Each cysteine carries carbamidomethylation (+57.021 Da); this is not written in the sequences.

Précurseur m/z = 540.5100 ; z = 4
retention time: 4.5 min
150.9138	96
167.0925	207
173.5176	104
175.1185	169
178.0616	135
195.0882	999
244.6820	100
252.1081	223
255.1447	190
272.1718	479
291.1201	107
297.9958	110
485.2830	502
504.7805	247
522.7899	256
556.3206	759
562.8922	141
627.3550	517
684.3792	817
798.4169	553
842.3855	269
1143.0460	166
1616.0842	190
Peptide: GHNHGPLEHSTGHNGAANVPR
Match probability: 99%
Theoretical neutral mass: 2158.0165 Da
Backbone bonds with an ion: 10 of 20
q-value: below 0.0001
Source protein: Sorting nexin MVP1 (SMACR_02076, A0A8S8ZVA5)
Residues: 266-286
Measured neutral mass: 2158.011 Da
Order not fixed by the main ion series: G1-H2, N3-G5, P6-E8, H9-H13, N18-V19
Fragment ions:
195.09  b2
684.38  y7
556.32  y5
798.42  y8
627.36  y6
485.28  y4
272.17  y2
842.39  b8
252.11  b5++
167.09  a2
255.14  y2-NH3
175.12  y1
291.12  b3-H2O

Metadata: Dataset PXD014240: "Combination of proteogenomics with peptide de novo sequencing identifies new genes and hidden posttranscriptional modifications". Species: Sordaria macrospora. Experimental condition: strain: R19027 (wild type); genotype: wild type; genome: PRJNA391581; material: mycelium; time: 7 days; medium: BMM liquid medium; method: trypsin digestion, pH 8. The sample was digested using trypsin.